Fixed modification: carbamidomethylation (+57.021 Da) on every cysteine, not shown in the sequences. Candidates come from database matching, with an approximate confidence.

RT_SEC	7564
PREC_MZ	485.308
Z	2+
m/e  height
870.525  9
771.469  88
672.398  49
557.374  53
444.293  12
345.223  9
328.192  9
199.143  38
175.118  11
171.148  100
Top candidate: VVVDVIGIR, probability 98%
Elemental formula: C44H80N12O12
Calculated mass: 968.6019 Da
Bond coverage: 5 of 8
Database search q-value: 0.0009
Order taken from the database: V5-I6, G7-I8
Labelled peaks: 171.148 -> a2, 175.118 -> y1, 199.143 -> b2, 345.223 -> y3, 557.374 -> y5, 672.398 -> y6, 771.469 -> y7

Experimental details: Hand-picked colonies rinsed in filtered seawater, collected on 0.2 µm filters and flash frozen; SDS protein extraction, tube-gel trypsin digestion; 4 h C18 nanoLC gradient on a Q Exactive HF, MS1 m/z 380-1280, data-dependent acquisition. Sample conditions: organism: Trichodesmium; material: colonies of mixed morphology; setting: open ocean surface, subtropical Atlantic; extract: SDS protein extract, tryptic digest. Proteins were subjected to digestion with trypsin. Spectra from Q Exactive HF.